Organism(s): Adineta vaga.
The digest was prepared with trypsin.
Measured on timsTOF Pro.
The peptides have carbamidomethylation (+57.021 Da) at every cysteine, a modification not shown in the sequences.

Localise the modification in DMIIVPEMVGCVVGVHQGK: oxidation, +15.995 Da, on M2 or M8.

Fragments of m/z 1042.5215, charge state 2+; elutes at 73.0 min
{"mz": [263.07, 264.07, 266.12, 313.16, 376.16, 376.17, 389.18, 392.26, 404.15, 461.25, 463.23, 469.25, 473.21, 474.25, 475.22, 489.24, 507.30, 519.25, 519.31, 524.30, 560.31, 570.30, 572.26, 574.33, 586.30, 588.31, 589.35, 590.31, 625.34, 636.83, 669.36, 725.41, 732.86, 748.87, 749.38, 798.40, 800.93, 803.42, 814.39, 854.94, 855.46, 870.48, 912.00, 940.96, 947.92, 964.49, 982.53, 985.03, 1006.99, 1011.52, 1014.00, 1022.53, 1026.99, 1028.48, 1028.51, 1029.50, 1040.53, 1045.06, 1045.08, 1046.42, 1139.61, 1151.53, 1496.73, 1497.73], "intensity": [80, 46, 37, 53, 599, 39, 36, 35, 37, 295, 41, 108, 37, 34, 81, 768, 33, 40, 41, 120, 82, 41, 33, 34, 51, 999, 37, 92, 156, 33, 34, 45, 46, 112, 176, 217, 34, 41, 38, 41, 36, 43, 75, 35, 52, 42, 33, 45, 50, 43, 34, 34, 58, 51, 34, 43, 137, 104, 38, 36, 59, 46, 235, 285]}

Modified at M2: DM[Oxidation]IIVPEMVGCVVGVHQGK. Looking at b3 at 376.16, b4 at 489.24 and b5 at 588.31, the match is with M2, not with M8.

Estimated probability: 99%
Assignments: y4 at 469.25, y6 at 625.34, y10 at 1040.53, y11 at 1139.61, y11^2 at 570.30, y14 at 1496.73, y14^2 at 748.87, y15^2 at 798.40, y16^2 at 854.94, b2 at 263.07, b3 at 376.16, b4 at 489.24, b5 at 588.31, b17^2 at 940.96, b5-CH4SO at 524.30, a4 at 461.25, y14 M+1 at 1497.73